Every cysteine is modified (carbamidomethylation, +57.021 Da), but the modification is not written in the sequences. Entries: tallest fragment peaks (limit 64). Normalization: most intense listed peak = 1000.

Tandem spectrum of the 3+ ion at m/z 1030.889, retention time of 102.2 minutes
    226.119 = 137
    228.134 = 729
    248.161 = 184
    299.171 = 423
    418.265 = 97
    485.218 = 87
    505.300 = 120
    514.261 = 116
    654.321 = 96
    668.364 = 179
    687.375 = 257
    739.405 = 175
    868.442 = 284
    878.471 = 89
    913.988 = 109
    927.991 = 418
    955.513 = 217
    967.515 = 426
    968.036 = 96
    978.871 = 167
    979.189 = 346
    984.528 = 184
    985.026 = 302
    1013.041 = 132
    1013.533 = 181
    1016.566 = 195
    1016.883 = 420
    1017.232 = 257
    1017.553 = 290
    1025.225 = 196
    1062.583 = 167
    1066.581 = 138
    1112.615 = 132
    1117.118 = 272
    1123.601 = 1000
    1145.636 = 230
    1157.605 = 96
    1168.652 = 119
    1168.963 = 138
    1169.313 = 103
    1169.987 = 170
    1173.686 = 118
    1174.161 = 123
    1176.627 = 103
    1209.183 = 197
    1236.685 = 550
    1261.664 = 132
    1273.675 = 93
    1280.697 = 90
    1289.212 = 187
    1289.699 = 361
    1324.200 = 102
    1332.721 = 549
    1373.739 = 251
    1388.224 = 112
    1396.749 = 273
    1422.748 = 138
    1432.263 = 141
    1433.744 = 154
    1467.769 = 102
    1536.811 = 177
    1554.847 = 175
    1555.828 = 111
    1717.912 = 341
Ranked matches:
1. (carb)-LAAQSCALSLVRQLYHLGVVEAYSGLTK | 0.99
Mods: carbamylation on the N-terminus
Chemical formula: C137H224N38O41S
Intensity explained: 66%
Cleavages seen: 20 of 27
Source protein: ATP-dependent RNA helicase A (DHX9, Q08211)
Measured neutral mass: 3089.645 Da
Fragment matches: 1123.601 is y11, 228.134 is b2, 1236.685 is y12, 1332.721 is y24++, 967.515 is y9, 299.171 is b3, 927.991 is b16++, 1717.912 is b15, 985.026 is b17++ M+1, 868.442 is y8, 1396.749 is y25++, 1117.118 is y20++, 687.375 is y13++, 1373.739 is y13, 1209.183 is y22++, 1025.225 is prec-NH3+++, 1289.212 is y23++, 984.528 is b17++, 248.161 is y2, 668.364 is y6, 1536.811 is y14, 739.405 is y7, 1554.847 is b14, 1062.583 is b19++, 1432.263 is y26++, 1066.581 is y10, 1013.041 is b18++, 505.300 is y5, 514.261 is b5, 1388.224 is y25-NH3++, 1176.627 is b21++, 1324.200 is y24-NH3++, 1467.769 is y27++, 418.265 is y4, 1157.605 is b11, 1280.697 is y23-NH3++

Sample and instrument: Species: Homo sapiens. Sample conditions: strain: U2OS; treatment: untreated; time: 0 h; extract: His10-SUMO-2 conjugate purification (denaturing). The digest was prepared with trypsin. Fragmentation by HCD.